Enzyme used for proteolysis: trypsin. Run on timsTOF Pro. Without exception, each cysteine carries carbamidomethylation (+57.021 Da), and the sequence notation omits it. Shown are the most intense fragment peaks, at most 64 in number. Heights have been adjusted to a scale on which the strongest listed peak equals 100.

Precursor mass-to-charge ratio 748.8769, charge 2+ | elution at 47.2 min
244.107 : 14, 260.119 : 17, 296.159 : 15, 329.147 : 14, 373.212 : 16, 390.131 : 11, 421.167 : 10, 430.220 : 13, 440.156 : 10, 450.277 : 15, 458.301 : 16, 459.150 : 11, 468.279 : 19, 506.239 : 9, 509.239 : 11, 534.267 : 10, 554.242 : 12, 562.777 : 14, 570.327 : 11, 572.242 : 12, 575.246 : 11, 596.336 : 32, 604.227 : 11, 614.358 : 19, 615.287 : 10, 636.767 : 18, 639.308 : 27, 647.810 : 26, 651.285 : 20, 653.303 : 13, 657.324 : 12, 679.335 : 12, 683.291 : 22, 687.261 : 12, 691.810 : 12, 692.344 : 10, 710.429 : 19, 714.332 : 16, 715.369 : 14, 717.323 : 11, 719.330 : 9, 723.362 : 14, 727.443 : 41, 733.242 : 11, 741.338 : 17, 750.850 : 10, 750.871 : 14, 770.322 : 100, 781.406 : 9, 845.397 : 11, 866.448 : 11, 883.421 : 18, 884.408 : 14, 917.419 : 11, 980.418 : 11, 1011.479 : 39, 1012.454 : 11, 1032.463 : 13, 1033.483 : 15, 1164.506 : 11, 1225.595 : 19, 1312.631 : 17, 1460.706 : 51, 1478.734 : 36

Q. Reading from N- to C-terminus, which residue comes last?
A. K, lysine.

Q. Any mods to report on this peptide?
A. No.

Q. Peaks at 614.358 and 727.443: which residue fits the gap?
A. Difference 113.085, in line with leucine or isoleucine (L/I) (residue mass 113.084).

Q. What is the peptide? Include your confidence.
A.
#1 IASTLQISEDEYK - 99%

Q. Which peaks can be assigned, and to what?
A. 770.322 -> y6, 727.443 -> b7, 1011.479 -> y8, 596.336 -> b6-H2O, 647.810 -> y11-H2O++, 683.291 -> y5, 614.358 -> b6, 468.279 -> b5-H2O, 1225.595 -> y10, 883.421 -> y7, 1312.631 -> y11, 373.212 -> b4, 562.777 -> y9++, 554.242 -> y4, 692.344 -> y12++, 506.239 -> y8++

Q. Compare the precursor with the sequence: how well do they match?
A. With a calculated m/z of 748.8776, the error comes to -0.9 ppm.

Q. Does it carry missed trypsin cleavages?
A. No missed cleavages.